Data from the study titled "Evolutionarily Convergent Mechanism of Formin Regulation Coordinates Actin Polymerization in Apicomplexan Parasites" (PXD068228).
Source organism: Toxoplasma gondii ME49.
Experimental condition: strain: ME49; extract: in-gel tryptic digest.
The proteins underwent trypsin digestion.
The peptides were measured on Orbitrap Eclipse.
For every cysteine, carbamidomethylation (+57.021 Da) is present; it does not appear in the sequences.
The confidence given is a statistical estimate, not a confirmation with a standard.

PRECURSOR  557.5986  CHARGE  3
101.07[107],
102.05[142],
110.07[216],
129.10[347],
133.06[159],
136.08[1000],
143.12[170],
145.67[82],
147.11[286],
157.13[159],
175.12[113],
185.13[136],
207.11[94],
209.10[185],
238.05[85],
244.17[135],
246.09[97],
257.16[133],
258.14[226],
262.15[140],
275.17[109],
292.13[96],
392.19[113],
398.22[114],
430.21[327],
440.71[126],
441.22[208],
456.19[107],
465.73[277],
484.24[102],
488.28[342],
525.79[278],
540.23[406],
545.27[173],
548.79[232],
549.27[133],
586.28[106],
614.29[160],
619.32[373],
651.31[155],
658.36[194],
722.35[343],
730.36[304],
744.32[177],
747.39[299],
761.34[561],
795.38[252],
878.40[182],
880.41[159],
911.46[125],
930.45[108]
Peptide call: KNQSSSEYQMNVQK
Certainty: 0.99
Other contenders: none found
Mods: none
Calculated mass: 1669.7730 Da
Precursor mass error: +0.6 ppm
Bonds covered: 7 of 13
Protein: Perforin-like protein PLP1 (PLP1, S8F8Y9)
Residues: 730-743
Measured neutral mass: 1669.774 Da
Peak labels: [(101.07, "imm. Q"), (102.05, "imm. E"), (129.10, "y1-H2O"), (136.08, "imm. Y"), (147.11, "y1"), (257.16, "y2-H2O"), (258.14, "y2-NH3"), (275.17, "y2"), (488.28, "y4"), (545.27, "b5"), (614.29, "b6-H2O"), (619.32, "y5"), (730.36, "y6-NH3"), (744.32, "b7-NH3"), (747.39, "y6"), (761.34, "b7")]